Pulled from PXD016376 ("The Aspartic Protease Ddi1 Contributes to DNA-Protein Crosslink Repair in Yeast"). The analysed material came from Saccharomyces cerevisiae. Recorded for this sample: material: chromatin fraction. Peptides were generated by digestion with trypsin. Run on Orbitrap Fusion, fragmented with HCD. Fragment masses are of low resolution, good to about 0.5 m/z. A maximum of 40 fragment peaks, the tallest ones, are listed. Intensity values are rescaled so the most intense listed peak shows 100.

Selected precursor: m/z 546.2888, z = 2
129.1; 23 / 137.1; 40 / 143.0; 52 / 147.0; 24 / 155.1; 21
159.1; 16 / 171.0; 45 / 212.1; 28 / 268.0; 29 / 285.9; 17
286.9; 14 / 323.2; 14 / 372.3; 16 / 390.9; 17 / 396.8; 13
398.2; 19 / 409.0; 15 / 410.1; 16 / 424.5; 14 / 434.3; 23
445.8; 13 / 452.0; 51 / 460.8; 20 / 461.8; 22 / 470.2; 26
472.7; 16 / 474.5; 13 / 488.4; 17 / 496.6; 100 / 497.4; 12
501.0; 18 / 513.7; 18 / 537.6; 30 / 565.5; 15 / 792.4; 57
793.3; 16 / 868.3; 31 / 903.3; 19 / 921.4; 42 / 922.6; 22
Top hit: VAEWK(+8.01)EEGK(+8.01), secure
Modified residues: a heavy SILAC label on K5 and a heavy SILAC label on K9
Molecular formula: C36[13C]12H74N8[15N]4O16
Bonds covered: 6 of 8
From protein: RuvB-like protein 2 (RVB2, Q12464)
Species: Saccharomyces cerevisiae
Neutral mass: 1090.563 Da
What each peak is: 137.1 is y1-H2O, 143.0 is a2, 155.1 is y1, 159.1 is imm. W, 171.0 is b2, 212.1 is y2, 323.2 is y3-H2O, 396.8 is y6^2+, 470.2 is y4, 496.6 is y8^2+, 792.4 is y6, 793.3 is y6 isotope, 921.4 is y7, 922.6 is y7 isotope